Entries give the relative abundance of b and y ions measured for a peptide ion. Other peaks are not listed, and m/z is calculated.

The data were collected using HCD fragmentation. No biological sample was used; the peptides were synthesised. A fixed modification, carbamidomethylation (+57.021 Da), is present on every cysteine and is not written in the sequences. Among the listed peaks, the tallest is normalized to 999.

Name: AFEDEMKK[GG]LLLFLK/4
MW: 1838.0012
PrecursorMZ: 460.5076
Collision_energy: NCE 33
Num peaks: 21
147.113 529 y1
204.136 40 y3(2+)
219.113 390 b2
260.197 589 y2
260.678 50 y4(2+)
317.220 20 y5(2+)
348.155 30 b3
407.265 759 y3
494.831 30 y7(2+)
497.958 20 y11(3+)
520.349 999 y4
558.879 200 y8(2+)
589.995 30 y13(3+)
592.225 30 b5
624.399 230 y9(2+)
633.433 589 y5
688.920 110 y10(2+)
746.517 70 y6
810.955 230 y12(2+)
988.655 120 y7
1116.750 30 y8

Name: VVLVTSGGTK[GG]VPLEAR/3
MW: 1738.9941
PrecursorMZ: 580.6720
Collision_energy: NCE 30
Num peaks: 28
175.119 40 y1
199.144 410 b2
246.156 110 y2
293.171 120 y5(2+)
312.228 170 b3
342.706 10 y6(2+)
375.199 50 y3
411.297 20 b4
463.775 20 y7(2+)
488.283 50 y4
514.298 40 y8(2+)
542.809 30 y9(2+)
571.320 60 y10(2+)
585.336 999 y5
614.836 130 y11(2+)
665.360 360 y12(2+)
684.404 180 y6
714.894 190 y13(2+)
771.436 330 y14(2+)
814.467 10 b9
820.970 40 y15(2+)
926.542 100 y7
1027.589 30 y8
1056.605 20 b10
1084.611 80 y9
1141.632 90 y10
1228.664 80 y11
1329.712 70 y12

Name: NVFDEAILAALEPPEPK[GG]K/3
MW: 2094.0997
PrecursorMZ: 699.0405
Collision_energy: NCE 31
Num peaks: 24
147.113 20 y1
214.119 200 b2
356.703 40 y5(2+)
361.187 40 b3
405.229 500 y6(2+)
476.214 10 b4
486.303 200 y3
597.330 10 y10(2+)
605.257 10 b5
615.346 20 y4
676.294 60 b6
712.399 130 y5
789.378 90 b7
809.452 999 y6
810.454 370 y14(2+)
902.462 40 b8
938.494 120 y7
941.501 30 y16(2+)
973.499 60 b9
1044.536 80 b10
1051.578 80 y8
1122.615 80 y9
1193.652 70 y10
1306.737 50 y11